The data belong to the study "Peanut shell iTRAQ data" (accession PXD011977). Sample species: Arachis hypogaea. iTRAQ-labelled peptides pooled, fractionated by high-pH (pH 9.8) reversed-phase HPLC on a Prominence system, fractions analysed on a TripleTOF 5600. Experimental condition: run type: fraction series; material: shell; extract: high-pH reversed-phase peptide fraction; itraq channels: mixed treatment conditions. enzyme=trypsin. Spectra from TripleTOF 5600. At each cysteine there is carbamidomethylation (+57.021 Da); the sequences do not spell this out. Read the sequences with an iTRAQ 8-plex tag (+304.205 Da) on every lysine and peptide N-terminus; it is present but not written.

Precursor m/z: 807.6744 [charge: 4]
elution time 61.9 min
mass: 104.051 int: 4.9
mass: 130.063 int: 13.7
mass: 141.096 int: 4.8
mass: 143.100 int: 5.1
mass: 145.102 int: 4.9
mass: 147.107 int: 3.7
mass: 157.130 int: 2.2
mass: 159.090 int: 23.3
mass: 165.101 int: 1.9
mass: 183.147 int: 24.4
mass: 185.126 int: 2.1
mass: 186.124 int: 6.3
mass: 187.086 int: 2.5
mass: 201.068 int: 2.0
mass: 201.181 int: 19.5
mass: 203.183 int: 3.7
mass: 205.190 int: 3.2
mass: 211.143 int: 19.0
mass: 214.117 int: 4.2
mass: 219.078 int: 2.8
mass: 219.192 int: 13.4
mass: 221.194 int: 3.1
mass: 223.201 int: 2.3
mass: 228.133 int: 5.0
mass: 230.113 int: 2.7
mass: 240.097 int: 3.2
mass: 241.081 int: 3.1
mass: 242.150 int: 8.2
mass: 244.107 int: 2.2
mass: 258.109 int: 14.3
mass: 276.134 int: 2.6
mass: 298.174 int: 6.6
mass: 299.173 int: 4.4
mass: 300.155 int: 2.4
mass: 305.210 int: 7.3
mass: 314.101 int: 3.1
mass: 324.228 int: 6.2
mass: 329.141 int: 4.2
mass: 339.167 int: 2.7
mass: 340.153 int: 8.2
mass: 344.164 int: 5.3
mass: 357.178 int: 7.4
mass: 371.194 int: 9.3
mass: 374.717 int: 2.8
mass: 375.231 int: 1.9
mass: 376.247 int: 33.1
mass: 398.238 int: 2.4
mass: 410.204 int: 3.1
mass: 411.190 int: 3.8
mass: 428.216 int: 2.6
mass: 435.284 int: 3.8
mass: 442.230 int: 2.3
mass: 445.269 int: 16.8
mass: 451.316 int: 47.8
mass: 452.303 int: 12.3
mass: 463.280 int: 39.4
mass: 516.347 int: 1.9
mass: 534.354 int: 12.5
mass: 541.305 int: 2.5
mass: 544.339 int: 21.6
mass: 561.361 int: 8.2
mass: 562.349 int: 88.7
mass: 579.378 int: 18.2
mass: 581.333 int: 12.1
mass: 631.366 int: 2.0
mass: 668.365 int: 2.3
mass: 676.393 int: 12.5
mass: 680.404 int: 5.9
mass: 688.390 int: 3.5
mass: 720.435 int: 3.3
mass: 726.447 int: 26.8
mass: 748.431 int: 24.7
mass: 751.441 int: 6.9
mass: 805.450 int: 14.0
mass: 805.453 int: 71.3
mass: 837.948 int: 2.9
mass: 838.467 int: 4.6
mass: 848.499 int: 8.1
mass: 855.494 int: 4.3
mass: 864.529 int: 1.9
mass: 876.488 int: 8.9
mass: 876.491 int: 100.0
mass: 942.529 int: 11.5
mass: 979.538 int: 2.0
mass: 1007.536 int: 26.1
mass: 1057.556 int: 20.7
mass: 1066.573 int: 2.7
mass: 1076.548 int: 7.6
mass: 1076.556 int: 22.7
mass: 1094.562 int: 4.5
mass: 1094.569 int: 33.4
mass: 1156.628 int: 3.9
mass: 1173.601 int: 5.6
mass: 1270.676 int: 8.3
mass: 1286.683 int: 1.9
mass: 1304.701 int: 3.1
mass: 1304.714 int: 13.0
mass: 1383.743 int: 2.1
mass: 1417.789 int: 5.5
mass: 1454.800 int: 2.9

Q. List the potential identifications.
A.
#1 ASVWGAMSPIIQEVALNVDSEFQK (prob. 99%)

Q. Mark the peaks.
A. 451.316 y1 | 579.378 y2 | 726.447 y3 | 855.494 y4 | 942.529 y5 | 1057.556 y6 | 1156.628 y7 | 1270.676 y8 | 1383.743 y9 | 1454.800 y10 | 376.247 b1 | 463.280 b2 | 562.349 b3 | 748.431 b4 | 805.450 b5 | 876.488 b6 | 1007.536 b7 | 1094.562 b8 | 1304.701 b10 | 1417.789 b11 | 838.467 y4-NH3 | 445.269 b2-H2O | 544.339 b3-H2O | 1076.548 b8-H2O | 1173.601 b9-H2O | 1286.683 b10-H2O | 435.284 a2 | 534.354 a3 | 720.435 a4 | 848.499 a6 | 979.538 a7 | 1066.573 a8 | 186.124 int. NV-CO | 201.068 int. MS-H2O | 211.143 int. PI | 214.117 int. NV | 219.078 int. MS | 228.133 int. LN | 230.113 int. QE-CO | 240.097 int. QE-H2O | 242.150 int. IQ | 244.107 int. WG | 258.109 int. QE | 276.134 int. FQ | 299.173 int. ALN | 300.155 int. EVA | 324.228 int. PII | 339.167 int. QEV-H2O | 357.178 int. QEV | 371.194 int. IQE | 398.238 int. VALN | 428.216 int. QEVA | 442.230 int. LNVD | 581.333 int. PIIQE | 680.404 int. PIIQEV | 104.051 immonium M | 159.090 immonium W

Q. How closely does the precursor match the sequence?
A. The calculated m/z comes out at 807.6862, for an error of -14.6 ppm.

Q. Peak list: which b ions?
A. b1, b2, b3, b4, b5, b6, b7, b8, b10 and b11.